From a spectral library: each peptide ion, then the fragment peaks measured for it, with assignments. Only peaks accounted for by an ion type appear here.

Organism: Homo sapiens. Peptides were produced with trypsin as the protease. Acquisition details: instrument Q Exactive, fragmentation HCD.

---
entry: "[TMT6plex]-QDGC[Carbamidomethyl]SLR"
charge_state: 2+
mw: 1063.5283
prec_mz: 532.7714
data:
- {mz: 133.04, intensity: 37, annotation: "imm C(cam)"}
- {mz: 158.09, intensity: 217, annotation: "y1-NH3"}
- {mz: 175.12, intensity: 686, annotation: "y1"}
- {mz: 230.17, intensity: 483, annotation: "tag ion"}
- {mz: 271.18, intensity: 110, annotation: "y2-NH3"}
- {mz: 288.20, intensity: 50, annotation: "y2"}
- {mz: 305.09, intensity: 36, annotation: "internal GC[Carbamidomethyl]S"}
- {mz: 330.23, intensity: 115, annotation: "a1"}
- {mz: 357.22, intensity: 29, annotation: "y3-H2O"}
- {mz: 358.21, intensity: 82, annotation: "y3-NH3"}
- {mz: 358.23, intensity: 216, annotation: "b1"}
- {mz: 375.23, intensity: 37, annotation: "y3"}
- {mz: 473.26, intensity: 545, annotation: "b2"}
- {mz: 523.76, intensity: 33, annotation: "precursor-H2O²⁺"}
- {mz: 524.26, intensity: 35, annotation: "precursor-NH3²⁺"}
- {mz: 530.28, intensity: 178, annotation: "b3"}
- {mz: 575.26, intensity: 29, annotation: "y5-NH3"}
- {mz: 592.29, intensity: 1000, annotation: "y5"}
- {mz: 662.31, intensity: 161, annotation: "a4"}
- {mz: 690.31, intensity: 369, annotation: "b4"}
- {mz: 707.31, intensity: 223, annotation: "y6"}
- {mz: 749.35, intensity: 283, annotation: "a5"}
- {mz: 759.33, intensity: 160, annotation: "b5-H2O"}
- {mz: 777.34, intensity: 470, annotation: "b5"}
Match probability: 99%

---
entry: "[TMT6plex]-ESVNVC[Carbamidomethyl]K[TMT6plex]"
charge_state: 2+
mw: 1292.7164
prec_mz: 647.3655
data:
- {mz: 133.04, intensity: 31, annotation: "imm C(cam)"}
- {mz: 230.17, intensity: 1000, annotation: "tag ion"}
- {mz: 331.22, intensity: 208, annotation: "a1"}
- {mz: 359.21, intensity: 308, annotation: "b1"}
- {mz: 376.28, intensity: 375, annotation: "y1"}
- {mz: 446.24, intensity: 152, annotation: "b2"}
- {mz: 517.32, intensity: 45, annotation: "a3"}
- {mz: 536.31, intensity: 240, annotation: "y2"}
- {mz: 545.31, intensity: 137, annotation: "b3"}
- {mz: 635.37, intensity: 96, annotation: "y3"}
- {mz: 638.85, intensity: 61, annotation: "precursor-NH3²⁺"}
- {mz: 659.36, intensity: 296, annotation: "b4"}
- {mz: 730.43, intensity: 37, annotation: "a5"}
- {mz: 749.42, intensity: 156, annotation: "y4"}
- {mz: 758.42, intensity: 118, annotation: "b5"}
- {mz: 935.52, intensity: 142, annotation: "y6"}
Match probability: 99%

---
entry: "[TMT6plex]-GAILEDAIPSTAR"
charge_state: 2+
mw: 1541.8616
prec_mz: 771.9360
data:
- {mz: 158.09, intensity: 88, annotation: "y1-NH3"}
- {mz: 175.12, intensity: 487, annotation: "y1"}
- {mz: 230.17, intensity: 986, annotation: "tag ion"}
- {mz: 246.16, intensity: 57, annotation: "y2"}
- {mz: 287.19, intensity: 170, annotation: "b1"}
- {mz: 330.18, intensity: 46, annotation: "y3-NH3"}
- {mz: 330.23, intensity: 176, annotation: "a2"}
- {mz: 358.23, intensity: 497, annotation: "b2"}
- {mz: 429.20, intensity: 61, annotation: "internal LEDA"}
- {mz: 443.32, intensity: 191, annotation: "a3"}
- {mz: 471.31, intensity: 513, annotation: "b3"}
- {mz: 514.26, intensity: 218, annotation: "y5-NH3"}
- {mz: 531.29, intensity: 297, annotation: "y5"}
- {mz: 584.40, intensity: 226, annotation: "b4"}
- {mz: 713.44, intensity: 96, annotation: "b5"}
- {mz: 715.41, intensity: 612, annotation: "y7"}
- {mz: 762.93, intensity: 98, annotation: "precursor-H2O²⁺"}
- {mz: 828.47, intensity: 1000, annotation: "b6"}
- {mz: 830.43, intensity: 162, annotation: "y8"}
- {mz: 899.50, intensity: 612, annotation: "b7"}
- {mz: 1012.58, intensity: 267, annotation: "b8"}
- {mz: 1072.56, intensity: 222, annotation: "y10"}
Match probability: 99%

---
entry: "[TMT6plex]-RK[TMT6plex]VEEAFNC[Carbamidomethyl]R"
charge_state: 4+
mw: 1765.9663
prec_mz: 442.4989
data:
- {mz: 120.08, intensity: 799, annotation: "imm F"}
- {mz: 133.04, intensity: 111, annotation: "imm C(cam)"}
- {mz: 158.09, intensity: 196, annotation: "y1-NH3"}
- {mz: 175.12, intensity: 473, annotation: "y1"}
- {mz: 230.17, intensity: 1000, annotation: "tag ion"}
- {mz: 318.12, intensity: 177, annotation: "y2-NH3"}
- {mz: 324.55, intensity: 282, annotation: "b4³⁺"}
- {mz: 335.15, intensity: 186, annotation: "y2"}
- {mz: 363.75, intensity: 301, annotation: "b2-NH3²⁺"}
- {mz: 367.57, intensity: 459, annotation: "b5³⁺"}
- {mz: 391.25, intensity: 145, annotation: "b6³⁺"}
- {mz: 413.29, intensity: 236, annotation: "b3-NH3²⁺"}
- {mz: 432.17, intensity: 211, annotation: "y3-NH3"}
- {mz: 438.25, intensity: 97, annotation: "precursor-NH3⁴⁺"}
- {mz: 440.27, intensity: 156, annotation: "b7³⁺"}
- {mz: 449.19, intensity: 569, annotation: "y3"}
- {mz: 477.81, intensity: 545, annotation: "b4-NH3²⁺"}
- {mz: 478.28, intensity: 207, annotation: "b8³⁺"}
- {mz: 486.32, intensity: 63, annotation: "b4²⁺"}
- {mz: 542.33, intensity: 403, annotation: "b5-NH3²⁺"}
- {mz: 550.85, intensity: 338, annotation: "b5²⁺"}
- {mz: 577.85, intensity: 123, annotation: "b6-NH3²⁺"}
- {mz: 586.36, intensity: 257, annotation: "b6²⁺"}
- {mz: 596.26, intensity: 425, annotation: "y4"}
- {mz: 659.90, intensity: 64, annotation: "b7²⁺"}
- {mz: 667.30, intensity: 278, annotation: "y5"}
- {mz: 716.92, intensity: 65, annotation: "b8²⁺"}
- {mz: 778.33, intensity: 58, annotation: "y6-H2O"}
- {mz: 796.34, intensity: 152, annotation: "y6"}
Match probability: 99%